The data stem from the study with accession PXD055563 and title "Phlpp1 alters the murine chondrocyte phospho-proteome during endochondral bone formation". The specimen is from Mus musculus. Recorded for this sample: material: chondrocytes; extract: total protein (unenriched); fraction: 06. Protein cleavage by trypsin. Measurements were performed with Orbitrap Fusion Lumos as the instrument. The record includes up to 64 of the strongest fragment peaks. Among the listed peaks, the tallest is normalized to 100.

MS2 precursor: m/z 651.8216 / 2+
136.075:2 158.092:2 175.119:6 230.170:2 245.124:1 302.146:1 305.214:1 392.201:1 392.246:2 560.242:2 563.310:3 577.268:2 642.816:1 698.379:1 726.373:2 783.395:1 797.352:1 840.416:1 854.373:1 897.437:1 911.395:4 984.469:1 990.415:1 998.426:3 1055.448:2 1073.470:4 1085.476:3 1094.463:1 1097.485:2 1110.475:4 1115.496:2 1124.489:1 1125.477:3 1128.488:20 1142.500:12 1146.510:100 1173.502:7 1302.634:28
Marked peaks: 175.119: y1; 577.268: y7; 797.352: y9; 854.373: y10; 911.395: y11; 392.246: b1; 563.310: b4; 726.373: b5; 783.395: b6; 840.416: b7; 897.437: b8; 984.469: b9; 158.092: y1-NH3; 245.124: y2-NH3; 302.146: y3-NH3; 560.242: y7-NH3; 698.379: a5; 642.816: p-H2O 2+; 1302.634: p; 136.075: immonium Y; 305.214: intact tag
Best hit: (+304.21)-SGGGYGGGSGSR
Certainty: fairly confident, 90%
Molecular formula: C46[13C]7H84N16[15N]2O20; Precursor mass error: +0.1 ppm; Share of listed intensity explained: 28%; From protein: Keratin, type I cytoskeletal 9 (KRT9, P35527); Precursor neutral mass: 1301.629 Da; Termini: one end was not made by the enzyme; Residues whose order the peaks leave open: G10-S11